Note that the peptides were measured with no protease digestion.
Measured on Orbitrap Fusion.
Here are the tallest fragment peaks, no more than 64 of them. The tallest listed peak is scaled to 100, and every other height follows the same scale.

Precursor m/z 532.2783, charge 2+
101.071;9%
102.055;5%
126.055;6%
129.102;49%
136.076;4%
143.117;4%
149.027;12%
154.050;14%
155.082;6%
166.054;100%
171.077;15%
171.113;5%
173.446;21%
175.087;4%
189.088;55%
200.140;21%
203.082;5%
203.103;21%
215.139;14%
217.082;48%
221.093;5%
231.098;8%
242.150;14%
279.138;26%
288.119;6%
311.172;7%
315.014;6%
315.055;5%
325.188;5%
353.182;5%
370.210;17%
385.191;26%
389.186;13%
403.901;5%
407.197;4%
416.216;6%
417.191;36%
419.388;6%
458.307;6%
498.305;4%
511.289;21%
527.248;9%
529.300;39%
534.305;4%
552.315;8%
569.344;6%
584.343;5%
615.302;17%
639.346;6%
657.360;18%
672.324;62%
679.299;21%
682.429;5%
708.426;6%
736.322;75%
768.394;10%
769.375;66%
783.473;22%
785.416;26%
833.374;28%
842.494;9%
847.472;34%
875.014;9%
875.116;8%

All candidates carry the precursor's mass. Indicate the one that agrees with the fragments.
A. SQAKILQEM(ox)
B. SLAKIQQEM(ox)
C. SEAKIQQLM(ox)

Candidate C. The number of matched b and y ions is 1 for A, 1 for B and 10 for C.

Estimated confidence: 99%
Explained peaks:
* 101.07 = Imm-Q
* 102.06 = Imm-E
* 166.05 = y1+
* 189.09 = a2+
* 215.14 = y2-CH4SO+
* 217.08 = b2+
* 279.14 = y2+
* 288.12 = b3+
* 370.21 = IQQ internal
* 389.19 = y3-H2O+
* 407.20 = y3+
* 416.22 = b4+
* 498.31 = KIQQ internal
* 511.29 = b5-H2O+
* 529.30 = b5+
* 584.34 = y5-CH4SO+
* 639.35 = b6-H2O+
* 657.36 = b6+
* 768.39 = b7-NH3+
* 783.47 = y7-CH4SO+
* 785.42 = b7+
* 847.47 = y7+